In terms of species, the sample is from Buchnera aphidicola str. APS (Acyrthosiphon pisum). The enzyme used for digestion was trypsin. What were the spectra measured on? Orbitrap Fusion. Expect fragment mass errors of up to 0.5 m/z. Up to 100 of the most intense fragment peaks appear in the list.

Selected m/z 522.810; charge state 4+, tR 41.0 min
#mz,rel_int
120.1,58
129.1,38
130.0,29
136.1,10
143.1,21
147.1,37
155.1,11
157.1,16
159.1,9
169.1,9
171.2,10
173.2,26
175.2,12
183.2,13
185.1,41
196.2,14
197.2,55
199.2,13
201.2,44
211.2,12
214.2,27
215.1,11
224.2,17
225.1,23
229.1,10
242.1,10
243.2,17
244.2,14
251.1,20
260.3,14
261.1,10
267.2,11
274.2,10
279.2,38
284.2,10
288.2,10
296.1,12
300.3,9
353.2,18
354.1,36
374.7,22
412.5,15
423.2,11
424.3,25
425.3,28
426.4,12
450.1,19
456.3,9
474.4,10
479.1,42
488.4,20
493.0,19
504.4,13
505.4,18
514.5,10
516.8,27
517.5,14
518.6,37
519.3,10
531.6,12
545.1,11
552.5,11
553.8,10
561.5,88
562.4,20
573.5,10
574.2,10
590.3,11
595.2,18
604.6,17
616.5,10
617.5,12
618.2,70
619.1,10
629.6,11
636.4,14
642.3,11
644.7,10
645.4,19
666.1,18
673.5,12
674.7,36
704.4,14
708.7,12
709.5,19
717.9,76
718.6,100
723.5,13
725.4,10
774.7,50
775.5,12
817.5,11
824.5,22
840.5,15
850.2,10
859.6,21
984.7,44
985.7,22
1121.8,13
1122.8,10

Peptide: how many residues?
The peptide is 19 residues long.

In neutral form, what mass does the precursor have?
By the relation M = (m/z − 1.00728) × 4, M is 2087.211 Da.

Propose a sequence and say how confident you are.
QLEAVISLLHGAERPTILK (firm)

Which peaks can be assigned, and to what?
y10(2+) at 561.5; y13(2+) at 717.9; y11(2+) at 618.2; y14(2+) at 774.7; y9 at 984.7; y13(3+) at 479.1; y1-18 at 129.1; y1 at 147.1; parent-18(4+) at 518.6; y12(2+) at 674.7; b3-17 at 354.1; a2 at 214.2; b2-17 at 225.1; y9 isotope at 985.7; y16(2+) at 859.6; y9(2+) at 493.0; b3-18 at 353.2; y2 at 260.3; b6-18 at 636.4; y10 at 1121.8; y4 at 474.4; b2 at 242.1; y10 isotope at 1122.8

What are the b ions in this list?
b2.

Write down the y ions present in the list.
y1, y2, y4, y9, y10, y11, y12, y13, y14 and y16.